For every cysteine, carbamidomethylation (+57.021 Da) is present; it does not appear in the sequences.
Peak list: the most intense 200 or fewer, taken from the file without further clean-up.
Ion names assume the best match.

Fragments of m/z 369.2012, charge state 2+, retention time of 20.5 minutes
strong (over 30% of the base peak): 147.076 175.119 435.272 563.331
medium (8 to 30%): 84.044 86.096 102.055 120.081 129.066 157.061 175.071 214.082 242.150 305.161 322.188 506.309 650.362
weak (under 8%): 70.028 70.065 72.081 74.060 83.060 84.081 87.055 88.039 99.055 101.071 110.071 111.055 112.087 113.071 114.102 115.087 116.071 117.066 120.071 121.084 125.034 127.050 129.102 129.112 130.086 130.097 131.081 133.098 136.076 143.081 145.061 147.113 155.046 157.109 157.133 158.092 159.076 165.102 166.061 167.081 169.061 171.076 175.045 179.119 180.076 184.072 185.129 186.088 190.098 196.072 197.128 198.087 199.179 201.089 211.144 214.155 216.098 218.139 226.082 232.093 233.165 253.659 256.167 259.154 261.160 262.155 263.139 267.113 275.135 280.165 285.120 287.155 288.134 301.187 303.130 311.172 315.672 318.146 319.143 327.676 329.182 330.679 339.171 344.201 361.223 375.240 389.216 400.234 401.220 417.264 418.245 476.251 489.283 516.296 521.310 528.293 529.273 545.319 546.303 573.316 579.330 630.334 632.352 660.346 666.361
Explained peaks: 175.119 y1 | 322.188 y2 | 435.272 y3 | 506.309 y4 | 253.659 y4^2+ | 563.331 y5 | 650.362 y6 | 175.071 b2 | 232.093 b3 | 303.130 b4 | 157.109 y1-18 | 158.092 y1-17 | 305.161 y2-17 | 417.264 y3-18 | 418.245 y3-17 | 489.283 y4-17 | 546.303 y5-17 | 632.352 y6-18 | 157.061 b2-18 | 214.082 b3-18 | 285.120 b4-18 | 147.076 a2 | 275.135 a4 | 101.071 int. GA-28 | 117.066 int. SG-28 | 127.050 int. SG-18 | 129.066 int. GA | 145.061 int. SG | 157.133 int. AL-28 | 185.129 int. AL | 198.087 int. SGA-18 | 216.098 int. SGA | 233.165 int. LF-28 | 242.150 int. GAL | 261.160 int. LF | 329.182 int. SGAL | 389.216 int. GALF | 86.096 immonium L/I | 112.087 immonium R-17 | 120.081 immonium F | 129.112 immonium R | 121.084 immonium F M+1
Peptide: SSGALFR (0.99)
Modified residues: none | Theoretical neutral mass: 736.3868 Da | Explained intensity: 80% | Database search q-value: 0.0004 | Protein: Rhoptry neck protein 2 (RON2, B6KV60) | Protein positions: 631-637 | Taxon: Toxoplasma gondii | Order not fixed by the main ion series: none

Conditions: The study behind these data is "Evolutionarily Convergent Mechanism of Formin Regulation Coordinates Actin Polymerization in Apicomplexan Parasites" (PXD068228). The sample material stems from Toxoplasma gondii ME49. Sample details: strain: ME49; extract: in-gel tryptic digest. The proteins were cleaved with trypsin. Instrument = Orbitrap Eclipse.